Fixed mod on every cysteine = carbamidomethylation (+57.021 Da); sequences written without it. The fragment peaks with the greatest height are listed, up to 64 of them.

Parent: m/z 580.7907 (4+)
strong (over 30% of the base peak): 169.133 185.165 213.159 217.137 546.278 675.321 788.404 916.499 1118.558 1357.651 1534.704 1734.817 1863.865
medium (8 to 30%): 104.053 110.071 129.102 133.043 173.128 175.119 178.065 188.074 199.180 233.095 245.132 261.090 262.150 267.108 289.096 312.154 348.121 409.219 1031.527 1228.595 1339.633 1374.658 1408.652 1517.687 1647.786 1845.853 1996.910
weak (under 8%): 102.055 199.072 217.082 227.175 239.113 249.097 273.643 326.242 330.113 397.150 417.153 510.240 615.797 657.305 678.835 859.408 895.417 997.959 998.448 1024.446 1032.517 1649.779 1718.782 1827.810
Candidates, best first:
1) VILMESLCQQSDKLEHFSR (99%)
Mods: only the fixed ones; Calculated mass: 2319.1351 Da; Precursor error: -0.6 ppm; Cleavages seen: 15 of 18; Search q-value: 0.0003; Precursor neutral mass: 2319.134 Da; Stretches of unproven order: V1-I2, C8-Q10
Labelled peaks: 175.119 [y1] | 262.150 [y2] | 409.219 [y3] | 546.278 [y4] | 273.643 [y4(2+)] | 675.321 [y5] | 788.404 [y6] | 916.499 [y7] | 1031.527 [y8] | 1118.558 [y9] | 1534.704 [y12] | 1647.786 [y13] | 1734.817 [y14] | 1863.865 [y15] | 997.959 [y16(2+)] | 213.159 [b2] | 326.242 [b3] | 657.305 [y5-H2O] | 1228.595 [y10-H2O] | 1357.651 [y11-NH3] | 678.835 [y11-H2O(2+)] | 1517.687 [y12-NH3] | 859.408 [y14-NH3(2+)] | 1845.853 [y15-H2O] | 185.165 [a2] | 199.072 [internal ES-H2O] | 199.180 [internal IL-CO] | 217.082 [internal ES] | 217.137 [internal LM-CO] | 227.175 [internal IL] | 233.095 [internal ME-CO] | 239.113 [internal EH-CO] | 245.132 [internal LM] | 249.097 [internal EH-H2O] | 261.090 [internal ME] | 267.108 [internal EH] | 289.096 [internal CQ] | 330.113 [internal MES-H2O] | 348.121 [internal MES] | 417.153 [internal CQQ] | 102.055 [Imm-E] | 104.053 [Imm-M] | 110.071 [Imm-H] | 133.043 [Imm-C(cam)]

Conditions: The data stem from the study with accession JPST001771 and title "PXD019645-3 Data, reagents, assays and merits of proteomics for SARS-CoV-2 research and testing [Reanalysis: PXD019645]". Cell lysates digested, peptides fractionated into many fractions (possibly stable isotope labelled), analysed by LC-MS/MS on an Orbitrap Fusion Lumos; reanalysed with MaxQuant. The sample was digested using trypsin. Spectra from Orbitrap Fusion Lumos.